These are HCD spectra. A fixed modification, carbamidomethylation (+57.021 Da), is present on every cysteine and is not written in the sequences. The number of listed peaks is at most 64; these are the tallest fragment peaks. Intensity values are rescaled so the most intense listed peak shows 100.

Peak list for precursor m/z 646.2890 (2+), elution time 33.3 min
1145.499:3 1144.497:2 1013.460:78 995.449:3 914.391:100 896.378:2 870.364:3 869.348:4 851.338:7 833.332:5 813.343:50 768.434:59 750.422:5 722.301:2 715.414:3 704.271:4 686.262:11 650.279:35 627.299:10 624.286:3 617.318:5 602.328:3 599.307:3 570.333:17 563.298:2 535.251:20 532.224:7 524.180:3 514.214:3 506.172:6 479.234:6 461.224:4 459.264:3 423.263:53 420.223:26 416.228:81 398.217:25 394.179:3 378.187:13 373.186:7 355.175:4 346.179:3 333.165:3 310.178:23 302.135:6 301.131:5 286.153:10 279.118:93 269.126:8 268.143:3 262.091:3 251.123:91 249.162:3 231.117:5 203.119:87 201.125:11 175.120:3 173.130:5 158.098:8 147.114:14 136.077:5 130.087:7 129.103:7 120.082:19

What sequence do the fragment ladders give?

The precursor's neutral mass is 1290.563 Da, given m/z 646.2890 and charge 2+.

y series from the C-terminal end, starting value H2O + H+ (19.018):
y1 175.120: +156.102 = R
y? 420.223: +245.103 = a gap that fits M + N (order open)
y? 535.251: +115.028 = D
y? 650.279: +115.028 = D
y? 813.343: +163.064 = Y
y? 914.391: +101.048 = T
y? 1013.460: +99.069 = V
y? 1144.497: +131.037 = M
Subtracting the last y ion from MH+: 147.07 = F

b series (read from the N-terminus; start 1.007, a proton):
b2 279.118: +278.111 = a gap that fits F + M (order open)
b3 378.187: +99.069 = V
b4 479.234: +101.047 = T

These steps get as far as FMVTYDD<gap 245.103>R, leaving the gaps open.

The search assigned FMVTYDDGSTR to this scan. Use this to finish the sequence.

GST accounts for the 245.103 gap (calc. 245.101).
Its calculated mass is 1290.555 Da, and the precursor gives 1290.563.

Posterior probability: 0.99
Peaks accounted for: 175.12 (y1); 420.22 (y4); 535.25 (y5); 650.28 (y6); 813.34 (y7); 914.39 (y8); 1013.46 (y9); 1144.50 (y10); 279.12 (b2); 378.19 (b3); 479.23 (b4); 896.38 (y8-H2O); 995.45 (y9-H2O); 461.22 (b4-H2O); 624.29 (b5-H2O); 251.12 (a2); 173.13 (VT-CO internal); 201.13 (VT internal); 231.12 (MV internal); 120.08 (Imm-F); 136.08 (Imm-Y); 1145.50 (y10+i)